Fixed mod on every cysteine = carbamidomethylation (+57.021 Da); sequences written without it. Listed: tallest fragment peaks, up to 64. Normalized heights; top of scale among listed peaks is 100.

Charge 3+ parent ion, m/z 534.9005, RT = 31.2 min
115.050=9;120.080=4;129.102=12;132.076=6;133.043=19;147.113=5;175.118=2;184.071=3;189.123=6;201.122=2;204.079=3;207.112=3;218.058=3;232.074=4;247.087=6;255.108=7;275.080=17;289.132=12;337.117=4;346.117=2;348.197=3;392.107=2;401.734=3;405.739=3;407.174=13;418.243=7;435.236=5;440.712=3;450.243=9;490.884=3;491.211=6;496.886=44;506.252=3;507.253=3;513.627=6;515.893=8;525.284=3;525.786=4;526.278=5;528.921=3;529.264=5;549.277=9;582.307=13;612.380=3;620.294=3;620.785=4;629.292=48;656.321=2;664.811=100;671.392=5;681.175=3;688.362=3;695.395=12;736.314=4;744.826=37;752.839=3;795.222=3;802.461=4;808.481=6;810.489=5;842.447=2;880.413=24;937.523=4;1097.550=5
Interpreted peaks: 147.113 y1; 435.236 y3; 582.307 y4; 695.395 y5; 348.197 y5^2+; 808.481 y6; 937.523 y7; 1097.550 y8; 549.277 y8^2+; 629.292 y9^2+; 664.811 y10^2+; 744.826 y11^2+; 496.886 y11^3+; 515.893 y12^3+; 115.050 b2; 275.080 b3; 346.117 b4; 795.222 b7; 129.102 y1-18; 620.294 y9-18^2+; 620.785 y9-17^2+; 736.314 y11-17^2+; 247.087 a3; 204.079 int CA-28; 218.058 int GC; 232.074 int CA; 289.132 int CK; 392.107 int CAC; 120.080 F immonium; 133.043 C(cam) immonium
Ranking:
- GGCACCELLFCKK (very strong, 99%)
Modified residues: only the fixed ones
Calculated monoisotopic mass: 1601.6823 Da
Bonds covered: 11 of 12
Neutral mass: 1601.680 Da

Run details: Sample details: run type: standard. Acquired with HCD fragmentation. Sample: chemically synthesised peptides.